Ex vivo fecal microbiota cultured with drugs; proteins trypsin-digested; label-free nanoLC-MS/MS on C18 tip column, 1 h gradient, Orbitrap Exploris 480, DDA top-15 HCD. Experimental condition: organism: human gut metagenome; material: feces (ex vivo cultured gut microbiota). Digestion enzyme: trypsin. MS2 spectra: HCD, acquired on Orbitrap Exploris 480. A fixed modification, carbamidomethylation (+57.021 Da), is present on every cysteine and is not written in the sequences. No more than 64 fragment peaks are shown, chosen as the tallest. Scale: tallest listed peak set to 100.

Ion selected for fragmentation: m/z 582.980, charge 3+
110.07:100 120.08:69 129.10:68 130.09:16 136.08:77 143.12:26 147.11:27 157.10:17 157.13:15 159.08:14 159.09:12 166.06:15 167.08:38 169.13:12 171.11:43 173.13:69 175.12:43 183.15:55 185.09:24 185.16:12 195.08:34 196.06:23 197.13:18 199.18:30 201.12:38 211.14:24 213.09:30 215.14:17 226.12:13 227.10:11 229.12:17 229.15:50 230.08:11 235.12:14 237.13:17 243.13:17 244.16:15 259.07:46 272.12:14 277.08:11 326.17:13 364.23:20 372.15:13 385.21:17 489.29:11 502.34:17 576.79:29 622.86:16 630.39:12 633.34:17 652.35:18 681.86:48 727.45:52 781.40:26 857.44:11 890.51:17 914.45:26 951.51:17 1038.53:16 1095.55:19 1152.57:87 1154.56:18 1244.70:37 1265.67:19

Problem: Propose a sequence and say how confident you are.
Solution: LGVDPLGGSGIEYWKR
Conf.: 0.99

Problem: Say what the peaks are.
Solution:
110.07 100 ?
120.08 69 ?
129.10 68 ?
130.09 16 ?
136.08 77 imm Y
143.12 26 a2
147.11 27 ?
157.10 17 ?
157.13 15 ?
159.08 14 ?
159.09 12 imm W
166.06 15 ?
167.08 38 ?
169.13 12 ?
171.11 43 b2
173.13 69 ?
175.12 43 y1
183.15 55 ?
185.09 24 ?
185.16 12 ?
195.08 34 ?
196.06 23 ?
197.13 18 ?
199.18 30 ?
201.12 38 ?
211.14 24 ?
213.09 30 ?
215.14 17 ?
226.12 13 ?
227.10 11 ?
229.12 17 ?
229.15 50 ?
230.08 11 ?
235.12 14 ?
237.13 17 ?
243.13 17 ?
244.16 15 ?
259.07 46 ?
272.12 14 int GVD
277.08 11 ?
326.17 13 int DPL
364.23 20 ?
372.15 13 ?
385.21 17 b4
489.29 11 y3
502.34 17 ?
576.79 29 y10++
622.86 16 ?
630.39 12 ?
633.34 17 y11++
652.35 18 b7
681.86 48 y12++
727.45 52 ?
781.40 26 y5
857.44 11 ?
890.51 17 ?
914.45 26 ?
951.51 17 y7
1038.53 16 y8
1095.55 19 b12
1152.57 87 y10
1154.56 18 ?
1244.70 37 ?
1265.67 19 y11

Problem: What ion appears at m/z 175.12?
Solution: The m/z 175.12 peak is y1, meaning the last residue (R), charge 1+.